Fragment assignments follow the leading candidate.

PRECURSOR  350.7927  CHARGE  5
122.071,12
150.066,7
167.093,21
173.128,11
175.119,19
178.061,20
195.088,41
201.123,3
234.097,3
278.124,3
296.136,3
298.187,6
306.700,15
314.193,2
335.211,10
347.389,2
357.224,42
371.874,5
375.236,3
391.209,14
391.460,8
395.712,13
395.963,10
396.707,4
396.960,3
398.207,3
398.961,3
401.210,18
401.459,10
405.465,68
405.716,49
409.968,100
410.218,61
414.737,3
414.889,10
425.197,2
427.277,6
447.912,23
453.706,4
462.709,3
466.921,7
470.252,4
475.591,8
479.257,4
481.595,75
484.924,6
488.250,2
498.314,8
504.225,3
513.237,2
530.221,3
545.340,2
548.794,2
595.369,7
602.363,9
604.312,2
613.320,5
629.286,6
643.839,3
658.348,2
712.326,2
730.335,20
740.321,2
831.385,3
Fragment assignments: no assignments
Best hit: no reliable match

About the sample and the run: The proteins had been digested by trypsin. Frag. method: HCD.